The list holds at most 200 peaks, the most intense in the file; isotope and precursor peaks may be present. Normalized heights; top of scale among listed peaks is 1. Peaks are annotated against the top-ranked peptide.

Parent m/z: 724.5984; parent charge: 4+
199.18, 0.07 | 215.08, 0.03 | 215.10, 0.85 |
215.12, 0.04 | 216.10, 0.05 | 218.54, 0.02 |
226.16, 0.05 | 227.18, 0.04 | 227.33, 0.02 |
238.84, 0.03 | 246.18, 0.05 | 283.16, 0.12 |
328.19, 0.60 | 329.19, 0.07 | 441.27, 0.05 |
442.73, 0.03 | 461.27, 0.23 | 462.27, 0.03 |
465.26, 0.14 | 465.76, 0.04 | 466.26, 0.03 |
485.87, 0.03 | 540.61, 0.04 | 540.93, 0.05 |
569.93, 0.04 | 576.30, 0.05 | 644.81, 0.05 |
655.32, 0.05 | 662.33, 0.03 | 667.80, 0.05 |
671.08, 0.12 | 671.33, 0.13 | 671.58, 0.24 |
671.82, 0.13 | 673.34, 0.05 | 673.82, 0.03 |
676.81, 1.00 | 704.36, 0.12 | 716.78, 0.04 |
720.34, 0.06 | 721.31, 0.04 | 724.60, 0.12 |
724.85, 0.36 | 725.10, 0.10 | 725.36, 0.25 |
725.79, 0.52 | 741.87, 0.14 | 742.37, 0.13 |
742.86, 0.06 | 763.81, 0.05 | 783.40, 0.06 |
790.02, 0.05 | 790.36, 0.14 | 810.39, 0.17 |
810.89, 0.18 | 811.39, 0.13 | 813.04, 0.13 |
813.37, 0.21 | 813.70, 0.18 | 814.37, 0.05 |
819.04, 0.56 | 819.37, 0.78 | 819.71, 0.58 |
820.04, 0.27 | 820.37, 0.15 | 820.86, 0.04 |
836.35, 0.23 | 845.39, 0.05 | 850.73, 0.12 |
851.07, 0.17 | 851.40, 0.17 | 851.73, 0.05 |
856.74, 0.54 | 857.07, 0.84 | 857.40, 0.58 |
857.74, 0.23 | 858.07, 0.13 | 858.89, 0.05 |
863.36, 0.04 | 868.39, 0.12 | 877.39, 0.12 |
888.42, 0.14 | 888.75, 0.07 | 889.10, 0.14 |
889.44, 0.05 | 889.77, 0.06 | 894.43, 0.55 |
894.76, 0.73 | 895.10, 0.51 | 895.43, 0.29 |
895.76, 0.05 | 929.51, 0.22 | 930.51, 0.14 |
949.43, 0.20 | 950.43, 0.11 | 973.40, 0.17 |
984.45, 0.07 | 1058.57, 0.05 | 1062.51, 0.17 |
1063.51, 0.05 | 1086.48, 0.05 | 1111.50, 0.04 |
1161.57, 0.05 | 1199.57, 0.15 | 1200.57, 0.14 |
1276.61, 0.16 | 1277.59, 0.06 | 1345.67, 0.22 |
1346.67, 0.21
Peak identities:
246.18,y2 +VK
461.27,y4 +TN
576.30,y5 +D
704.36,y6 +Q
929.51,y8 +PK
465.26,y8²⁺
644.81,y11²⁺ +TEE
1345.67,y12 +G
673.34,y12²⁺
741.87,y13²⁺ +H
810.39,y14²⁺ +H
540.61,y14³⁺
790.02,y21³⁺
819.04,y22³⁺ +S
856.74,y23³⁺ +L
894.43,y24³⁺ +L
215.10,b2 +DV
328.19,b3 +L
441.27,b4 +L
1161.57,b11
1276.61,b12 +D
858.89,y15-H2O²⁺
720.34,precursor-NH3⁴⁺
724.60,precursor⁴⁺
199.18,internal-LL-CO
226.16,internal-PK
227.18,internal-LL
216.10,b2 iso1
329.19,b3 iso1
462.27,y4 iso1
465.76,y8²⁺ iso1
466.26,y8²⁺ iso2
724.85,precursor⁴⁺ iso1
725.10,precursor⁴⁺ iso2
725.36,precursor⁴⁺ iso3
742.37,y13²⁺ iso1
742.86,y13²⁺ iso2
790.36,y21³⁺ iso1
810.89,y14²⁺ iso1
811.39,y14²⁺ iso2
819.37,y22³⁺ iso1
819.71,y22³⁺ iso2
820.04,y22³⁺ iso3
857.07,y23³⁺ iso1
857.40,y23³⁺ iso2
857.74,y23³⁺ iso3
894.76,y24³⁺ iso1
895.10,y24³⁺ iso2
895.43,y24³⁺ iso3
930.51,y8 iso1
1346.67,y12 iso1
What it could be:
* DVLLSSSSRTDDHHGTEEPKQDTNVK [almost certain]
Formula: C118H191N37O48
Calculated mass: 2894.3642 Da
Error: +0.1 ppm
Explained intensity: 65%
Bond coverage: 14 of 25
Protein's organism: Homo sapiens
Residues whose order the peaks leave open: D1-V2, S6-D11, T16-E18, P19-K20, T23-N24, V25-K26

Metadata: In terms of species, the sample is from Homo sapiens. The sample: strain: U2OS; treatment: hydroxyurea; time: 24 h; extract: His10-SUMO-2 conjugate purification (denaturing). The digesting enzyme was trypsin. Fragmented by HCD.